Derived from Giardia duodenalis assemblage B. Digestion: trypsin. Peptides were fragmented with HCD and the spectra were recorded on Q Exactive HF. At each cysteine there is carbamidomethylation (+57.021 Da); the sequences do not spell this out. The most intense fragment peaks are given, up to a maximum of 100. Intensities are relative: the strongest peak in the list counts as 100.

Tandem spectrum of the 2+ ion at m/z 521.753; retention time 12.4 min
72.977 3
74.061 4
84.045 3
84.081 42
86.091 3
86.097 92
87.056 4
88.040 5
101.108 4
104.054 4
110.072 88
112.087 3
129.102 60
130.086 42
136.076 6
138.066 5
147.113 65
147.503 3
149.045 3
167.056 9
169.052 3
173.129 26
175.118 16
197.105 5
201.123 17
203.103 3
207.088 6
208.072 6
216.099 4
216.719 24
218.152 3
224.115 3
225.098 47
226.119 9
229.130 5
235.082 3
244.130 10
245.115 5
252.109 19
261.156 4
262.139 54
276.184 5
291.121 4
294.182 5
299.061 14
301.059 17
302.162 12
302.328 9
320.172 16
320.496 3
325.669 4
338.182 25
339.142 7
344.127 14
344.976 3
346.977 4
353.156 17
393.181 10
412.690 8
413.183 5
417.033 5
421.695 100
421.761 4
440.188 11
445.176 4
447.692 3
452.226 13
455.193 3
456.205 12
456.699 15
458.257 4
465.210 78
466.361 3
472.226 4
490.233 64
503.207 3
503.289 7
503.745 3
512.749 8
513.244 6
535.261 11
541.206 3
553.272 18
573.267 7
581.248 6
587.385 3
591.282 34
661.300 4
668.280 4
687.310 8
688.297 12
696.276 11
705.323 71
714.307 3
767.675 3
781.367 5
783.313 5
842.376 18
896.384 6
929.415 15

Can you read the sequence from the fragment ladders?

The precursor is at m/z 521.753, its charge is 2+, and its neutral mass is 1041.491 Da.

y ions: C-terminus first, starting mass water plus a proton (19.018):
y1 147.113: +128.095 = K
y2 262.139: +115.026 = D
y3 393.181: +131.042 = M
y4 490.233: +97.052 = P
y5 591.282: +101.049 = T
y6 705.323: +114.041 = N
y7 842.376: +137.053 = H
y8 929.415: +87.039 = S
Mass difference, last y ion to MH+: 113.08 = L/I

b series read N-terminus first; origin at a proton (1.007):
b2 201.123: +200.116 = a gap, perhaps L/I + S, or T + V
b3 338.182: +137.059 = H
b4 452.226: +114.044 = N
b5 553.272: +101.046 = T
b7 781.367: +228.095 = a gap, perhaps D + L/I, or E + V, or M + P, or N + N
Going from the last b ion to the whole peptide (MH+ minus water): 243.12 = a gap, perhaps D + K, or R + S

ISHNTPMDK matches; calculated mass 1041.491 Da. These steps cannot tell L from I.

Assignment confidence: high
Ions assigned:
- immonium T, 74.061
- immonium K-NH3, 84.081
- immonium L/I, 86.097
- immonium N, 87.056
- immonium D, 88.040
- immonium K, 101.108
- immonium M, 104.054
- immonium H, 110.072
- y1-H2O, 129.102
- y1-NH3, 130.086
- y1, 147.113
- a2, 173.129
- SH-CO internal, 197.105
- b2, 201.123
- SH-H2O internal, 207.088
- NT internal, 216.099
- HN-CO internal, 224.115
- SH internal, 225.098
- y2-H2O, 244.130
- y2-NH3, 245.115
- HN internal, 252.109
- y2, 262.139
- b3-H2O, 320.172
- b6²⁺, 325.669
- b3, 338.182
- SHN internal, 339.142
- PMD internal, 344.127
- HNT internal, 353.156
- y3, 393.181
- y7-H2O²⁺, 412.690
- y7-NH3²⁺, 413.183
- y7²⁺, 421.695
- b8-NH3²⁺, 440.188
- TPMD internal, 445.176
- b4, 452.226
- y8-H2O²⁺, 456.205
- y8-NH3²⁺, 456.699
- y8²⁺, 465.210
- y4-H2O, 472.226
- y4, 490.233
- prec-H2O²⁺, 512.749
- prec-NH3²⁺, 513.244
- b5-H2O, 535.261
- b5, 553.272
- y5-H2O, 573.267
- y5, 591.282
- y6-H2O, 687.310
- y6-NH3, 688.297
- y6, 705.323
- b7, 781.367
- y7, 842.376
- y8, 929.415